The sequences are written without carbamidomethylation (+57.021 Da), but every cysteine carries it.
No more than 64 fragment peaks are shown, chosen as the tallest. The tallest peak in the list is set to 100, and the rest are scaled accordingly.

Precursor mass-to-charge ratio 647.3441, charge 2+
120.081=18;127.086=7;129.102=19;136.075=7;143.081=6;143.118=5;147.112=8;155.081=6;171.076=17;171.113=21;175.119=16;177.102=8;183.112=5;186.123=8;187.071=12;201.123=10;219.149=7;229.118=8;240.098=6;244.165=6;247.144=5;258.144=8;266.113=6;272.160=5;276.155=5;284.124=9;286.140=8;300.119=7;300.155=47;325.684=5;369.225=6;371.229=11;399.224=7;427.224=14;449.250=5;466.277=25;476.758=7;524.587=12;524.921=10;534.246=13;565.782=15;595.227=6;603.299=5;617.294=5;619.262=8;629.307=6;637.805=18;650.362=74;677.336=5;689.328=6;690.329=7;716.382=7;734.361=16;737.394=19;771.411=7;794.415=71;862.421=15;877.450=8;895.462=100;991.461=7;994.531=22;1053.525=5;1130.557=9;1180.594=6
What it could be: {"LGEVTGSPSPPPR": "99%"}
Modifications: none
Formula: C56H92N16O19
Calculated monoisotopic mass: 1292.6725 Da
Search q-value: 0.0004
Measured neutral mass: 1292.674 Da
Fragment assignments:
175.119,y1 +R
369.225,y3 +PP
466.277,y4 +P
650.362,y6 +PS
325.684,y6++
737.394,y7 +S
794.415,y8 +G
895.462,y9 +T
994.531,y10 +V
1180.594,y12 +GE
171.113,b2 +LG
300.155,b3 +E
399.224,b4 +V
449.250,y4-NH3
877.450,y9-H2O
143.118,a2
272.160,a3
371.229,a4
183.112,int(VT-H2O)
187.071,int(GE)
201.123,int(VT)
229.118,int(EV)
258.144,int(VTG)
286.140,int(GEV)

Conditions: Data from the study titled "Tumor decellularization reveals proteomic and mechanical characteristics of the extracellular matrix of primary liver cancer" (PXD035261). The sample comes from Homo sapiens. Decellularized ECM scaffolds homogenized, reduced (DTT), alkylated (CAA), deglycosylated (PNGase F), trypsin digested in SDC, C18 stage-tip desalted; nanoLC-MS/MS on ReproSil C18, 90 min gradient, Orbitrap Fusion Lumos, positive mode, DDA with HCD. The protease here was trypsin. Spectra from Orbitrap Fusion Lumos, fragmentation method HCD.